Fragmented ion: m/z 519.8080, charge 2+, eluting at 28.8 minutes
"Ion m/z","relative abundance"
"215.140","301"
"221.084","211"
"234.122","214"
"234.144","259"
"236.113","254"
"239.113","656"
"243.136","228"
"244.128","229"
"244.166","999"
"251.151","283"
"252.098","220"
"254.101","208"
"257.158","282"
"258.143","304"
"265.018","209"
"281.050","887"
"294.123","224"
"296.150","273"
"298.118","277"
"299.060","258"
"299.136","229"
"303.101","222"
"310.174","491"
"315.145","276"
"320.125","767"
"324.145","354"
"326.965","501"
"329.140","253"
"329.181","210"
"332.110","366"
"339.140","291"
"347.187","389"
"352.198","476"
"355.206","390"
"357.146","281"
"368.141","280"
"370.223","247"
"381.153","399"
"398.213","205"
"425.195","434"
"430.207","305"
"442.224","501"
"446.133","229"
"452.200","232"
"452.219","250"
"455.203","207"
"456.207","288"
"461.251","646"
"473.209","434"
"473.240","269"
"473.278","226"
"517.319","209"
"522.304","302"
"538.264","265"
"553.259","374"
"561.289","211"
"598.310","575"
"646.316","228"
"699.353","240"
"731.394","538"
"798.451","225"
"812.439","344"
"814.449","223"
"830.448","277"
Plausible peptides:
1) LLLTHWQK, probable, 90%
Calculated monoisotopic mass: 1037.6022 Da
Error: -0.7 ppm
Explained intensity: 11%
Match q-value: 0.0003
Precursor neutral mass: 1037.601 Da
Stretches of unproven order: W6-K8
Fragment matches: 258.143 -> y2-NH3; 398.213 -> y6-NH3^2; 461.251 -> y3; 598.310 -> y4; 699.353 -> y5; 812.439 -> y6

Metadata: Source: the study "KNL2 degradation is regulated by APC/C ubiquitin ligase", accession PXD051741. The sample comes from Arabidopsis thaliana. Recorded for this sample: extract: IgG bead affinity purification, in-gel tryptic digest. Digestion enzyme: trypsin. Run on maXis.